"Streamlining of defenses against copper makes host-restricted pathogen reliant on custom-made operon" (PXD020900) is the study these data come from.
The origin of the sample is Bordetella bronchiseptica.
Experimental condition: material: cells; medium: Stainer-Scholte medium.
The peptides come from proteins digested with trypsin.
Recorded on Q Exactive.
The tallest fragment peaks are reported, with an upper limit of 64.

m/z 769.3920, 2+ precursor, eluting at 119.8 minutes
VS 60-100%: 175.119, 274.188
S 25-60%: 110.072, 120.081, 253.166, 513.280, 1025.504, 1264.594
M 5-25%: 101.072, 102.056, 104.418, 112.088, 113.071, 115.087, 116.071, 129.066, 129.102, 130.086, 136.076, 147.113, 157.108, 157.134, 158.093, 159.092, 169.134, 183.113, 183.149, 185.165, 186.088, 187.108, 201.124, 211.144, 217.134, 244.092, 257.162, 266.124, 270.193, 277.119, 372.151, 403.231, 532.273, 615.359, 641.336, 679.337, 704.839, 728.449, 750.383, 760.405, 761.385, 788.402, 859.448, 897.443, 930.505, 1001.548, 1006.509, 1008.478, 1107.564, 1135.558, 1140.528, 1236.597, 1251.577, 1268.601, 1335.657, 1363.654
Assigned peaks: 175.119 y1, 274.188 y2, 403.231 y3, 532.273 y4, 679.337 y5, 750.383 y6, 897.443 y7, 1025.504 y8, 1140.528 y9, 1268.601 y10, 270.193 b2, 513.280 b4, 641.336 b5, 788.402 b6, 859.448 b7, 1006.509 b8, 1135.558 b9, 1264.594 b10, 1363.654 b11, 157.108 y1-H2O, 158.093 y1-NH3, 257.162 y2-NH3, 1008.478 y8-NH3, 1251.577 y10-NH3, 253.166 b2-NH3, 1107.564 a9, 1236.597 a10, 244.092 int. QD, 277.119 int. FE, 372.151 int. QDQ, 101.072 Imm-Q, 102.056 Imm-E, 112.088 Imm-R-NH3, 120.081 Imm-F
Best candidate: LRQDQFAFEEVR
Chance of being right: 0.99
Mods: none | Calculated mass: 1536.7685 Da | Mass error: +0.6 ppm | Intensity explained: 73% | Cleavages seen: 10 of 11 | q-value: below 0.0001 | Organism: Bordetella bronchiseptica | Precursor neutral mass: 1536.769 Da